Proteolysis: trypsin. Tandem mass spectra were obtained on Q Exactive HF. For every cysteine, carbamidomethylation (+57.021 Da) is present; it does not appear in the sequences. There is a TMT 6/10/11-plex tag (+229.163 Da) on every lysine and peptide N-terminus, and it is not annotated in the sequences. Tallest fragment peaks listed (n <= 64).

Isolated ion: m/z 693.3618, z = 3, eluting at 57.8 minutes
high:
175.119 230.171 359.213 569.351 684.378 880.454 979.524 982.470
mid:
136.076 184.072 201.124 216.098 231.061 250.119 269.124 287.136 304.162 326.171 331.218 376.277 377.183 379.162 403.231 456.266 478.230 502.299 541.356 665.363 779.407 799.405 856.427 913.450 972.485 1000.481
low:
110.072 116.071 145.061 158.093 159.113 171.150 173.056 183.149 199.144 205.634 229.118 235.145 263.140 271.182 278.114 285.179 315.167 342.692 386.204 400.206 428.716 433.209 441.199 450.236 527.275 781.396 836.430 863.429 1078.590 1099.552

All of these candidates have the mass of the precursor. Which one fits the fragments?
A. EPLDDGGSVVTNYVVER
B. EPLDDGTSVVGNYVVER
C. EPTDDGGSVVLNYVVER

Option A.

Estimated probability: 0.99
Peaks accounted for: {"imm(Y)": 136.076, "int GS": 145.061, "y1-17": 158.093, "int VV-28": 171.150, "int DG": 173.056, "y1": 175.119, "int VV": 199.144, "int VT": 201.124, "int TN": 216.098, "int LD": 229.118, "cleaved tag": 230.171, "int DD": 231.061, "int YV-28": 235.145, "int NY-28": 250.119, "int YV": 263.140, "int NY": 278.114, "y2-17": 287.136, "y2": 304.162, "int VTN": 315.167, "int PLD": 326.171, "a1": 331.218, "b1": 359.213, "int NYV": 377.183, "int TNY": 379.162, "y3-17": 386.204, "y3": 403.231, "int PLDD": 441.199, "b2": 456.266, "int VTNY": 478.230, "y4": 502.299, "a3": 541.356, "b3": 569.351, "y5": 665.363, "b4": 684.378, "y6": 779.407, "b5-18": 781.396, "b5": 799.405, "b6": 856.427, "y7-17": 863.429, "y7": 880.454, "b7": 913.450, "a8": 972.485, "y8": 979.524, "b8-18": 982.470, "b8": 1000.481, "y9": 1078.590, "b9": 1099.552}